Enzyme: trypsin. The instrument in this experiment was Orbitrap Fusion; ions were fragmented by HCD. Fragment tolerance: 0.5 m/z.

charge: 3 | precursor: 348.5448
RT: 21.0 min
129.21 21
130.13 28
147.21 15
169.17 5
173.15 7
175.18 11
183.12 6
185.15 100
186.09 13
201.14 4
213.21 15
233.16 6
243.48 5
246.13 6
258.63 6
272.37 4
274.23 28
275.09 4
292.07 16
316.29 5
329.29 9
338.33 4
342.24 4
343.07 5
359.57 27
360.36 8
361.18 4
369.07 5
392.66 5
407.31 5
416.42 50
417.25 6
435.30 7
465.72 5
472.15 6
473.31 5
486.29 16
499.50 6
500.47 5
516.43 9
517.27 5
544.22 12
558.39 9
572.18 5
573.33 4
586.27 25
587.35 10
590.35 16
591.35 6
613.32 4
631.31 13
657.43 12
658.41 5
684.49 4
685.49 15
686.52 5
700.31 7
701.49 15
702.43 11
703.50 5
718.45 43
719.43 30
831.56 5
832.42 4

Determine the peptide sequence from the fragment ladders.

For precursor m/z 348.5448 and charge 3+: neutral mass 1042.613 Da.

Starting from water plus a proton (19.018), the y series reads from the C-terminus:
y1 147.21: +128.19 = K/Q
y2 246.13: +98.92 = V
y4 516.43: +270.30 = possibly N + R
y5 631.31: +114.88 = D
y6 718.45: +87.14 = S
y7 831.56: +113.11 = L/I
Final y -> MH+: 212.06 = possibly D + P, or L/I + V

b ladder from the N-terminus, baseline proton = 1.007:
b2 213.21: +212.20 = possibly D + P, or L/I + V
b? 684.49: +471.28 = a gap that this step does not resolve
From the last b ion up to MH+ less water: 341.12 = a gap that this step does not resolve

The complement of y 516.43 lies 156.29 from b 684.49: R
The complement of y 246.13 lies 114.01 from b 684.49: N

Partial sequence: {212.20}LSDRNV(K/Q). L = Leu or Ile.

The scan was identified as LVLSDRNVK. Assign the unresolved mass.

The gap of 212.20 is LV, calculated 212.152.
The whole peptide comes to 1042.613 Da, against 1042.613 measured.

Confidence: high
Assigned peaks: {"a2": 185.15, "y7^2": 416.42, "y6": 718.45, "y1-NH3": 130.13, "y6^2": 359.57, "y1-H2O": 129.21, "y1": 147.21, "b2": 213.21, "y5": 631.31, "y4": 516.43, "y2": 246.13, "y7": 831.56, "y5^2": 316.29, "b6": 684.49}